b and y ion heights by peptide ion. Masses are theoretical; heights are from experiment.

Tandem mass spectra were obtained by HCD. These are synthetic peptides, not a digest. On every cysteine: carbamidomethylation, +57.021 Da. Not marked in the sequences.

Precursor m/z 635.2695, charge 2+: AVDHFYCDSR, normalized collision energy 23
171.113 38 b2+
175.119 22 y1+
262.151 999 y2+
286.140 42 b3+
377.178 23 y3+
423.199 197 b4+
492.703 442 y7++
537.209 83 y4+
550.217 578 y8++
570.267 207 b5+
599.751 67 y9++
700.272 342 y5+
733.330 75 b6+
847.340 372 y6+
893.361 20 b7+
984.399 74 y7+
1008.388 723 b8+
1095.420 11 b9+
1099.426 121 y8+

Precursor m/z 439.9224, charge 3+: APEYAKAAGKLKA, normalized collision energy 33
169.097 348 b2+
218.150 561 y2+
258.679 49 y5++
294.197 206 y6++
298.140 127 b3+
329.716 230 y7++
330.671 288 b6++
331.234 227 y3+
366.190 134 b7++
393.763 224 y8++
429.282 262 y9++
459.329 52 y4+
461.203 313 b4+
510.814 753 y10++
516.350 457 y5+
575.335 999 y11++
587.388 644 y6+
623.861 591 y12++
658.425 644 y7+
660.335 106 b6+
731.372 66 b7+
786.520 191 y8+
857.557 185 y9+
1020.620 80 y10+

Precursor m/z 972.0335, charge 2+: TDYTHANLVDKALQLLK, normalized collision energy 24
147.113 78 y1+
260.197 120 y2+
373.281 267 y3+
501.340 112 y4+
618.252 119 b5+
685.461 59 y6+
689.289 376 b6+
731.941 237 y13++
782.464 120 y14++
785.897 80 b14++
803.332 125 b7+
813.556 478 y7+
842.439 618 b15++
863.996 946 y15++
898.981 999 b16++
928.583 94 y8+
1015.484 282 b9+
1027.651 106 y9+
1130.511 449 b10+
1254.778 251 y11+
1325.815 214 y12+
1442.727 98 b13+
1570.786 88 b14+